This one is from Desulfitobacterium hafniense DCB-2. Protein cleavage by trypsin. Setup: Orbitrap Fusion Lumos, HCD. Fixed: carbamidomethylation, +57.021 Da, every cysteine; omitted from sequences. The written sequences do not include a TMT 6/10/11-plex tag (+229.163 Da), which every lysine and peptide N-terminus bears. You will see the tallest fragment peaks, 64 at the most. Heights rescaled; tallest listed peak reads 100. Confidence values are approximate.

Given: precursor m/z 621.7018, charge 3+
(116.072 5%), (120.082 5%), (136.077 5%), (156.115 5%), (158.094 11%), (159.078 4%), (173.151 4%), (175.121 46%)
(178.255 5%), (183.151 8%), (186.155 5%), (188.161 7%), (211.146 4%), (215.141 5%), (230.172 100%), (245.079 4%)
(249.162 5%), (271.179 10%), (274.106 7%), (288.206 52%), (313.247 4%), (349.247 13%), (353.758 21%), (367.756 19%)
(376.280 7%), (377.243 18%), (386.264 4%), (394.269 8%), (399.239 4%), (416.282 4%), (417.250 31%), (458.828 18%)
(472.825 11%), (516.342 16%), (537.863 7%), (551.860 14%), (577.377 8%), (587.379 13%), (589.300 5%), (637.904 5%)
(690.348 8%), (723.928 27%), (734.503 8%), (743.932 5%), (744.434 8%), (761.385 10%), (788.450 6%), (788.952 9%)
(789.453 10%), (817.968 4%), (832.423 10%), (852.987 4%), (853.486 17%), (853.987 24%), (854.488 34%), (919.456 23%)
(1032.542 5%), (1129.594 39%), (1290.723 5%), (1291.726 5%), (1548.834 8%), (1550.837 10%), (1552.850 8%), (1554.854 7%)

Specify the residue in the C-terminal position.
Arginine, written R.

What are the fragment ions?
175.121 is y1, 288.206 is y2, 417.250 is y3, 589.300 is y5, 690.348 is y6, 761.385 is y7, 832.423 is y8, 919.456 is y9, 1032.542 is y10, 1129.594 is y11, 743.932 is y12^2, 377.243 is b1, 734.503 is b2, 367.756 is b2^2, 416.282 is b3^2, 472.825 is b4^2, 516.342 is b5^2, 551.860 is b6^2, 587.379 is b7^2, 637.904 is b8^2, 723.928 is b10^2, 788.450 is b11^2, 158.094 is y1-NH3, 271.179 is y2-NH3, 399.239 is y3-H2O, 349.247 is a1, 159.078 is SA internal, 183.151 is PI-CO internal, 211.146 is PI internal, 245.079 is DE internal, 274.106 is TGD internal, 120.082 is imm F, 230.172 is tag ion, 744.434 is y12^2 iso1, 788.952 is b11^2 iso1, 789.453 is b11^2 iso2

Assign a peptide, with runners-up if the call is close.
FKPISAATGDEIR
Match probability: 99%

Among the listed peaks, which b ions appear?
b1, b2, b3, b4, b5, b6, b7, b8, b10 and b11.

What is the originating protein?
XkdN-like protein (Dhaf_1415, B8FNU6), residues 33 to 45.

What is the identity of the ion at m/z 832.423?
m/z: 832.423 | Ion: y8 | Description: the last 8 residues (AATGDEIR), charge 1+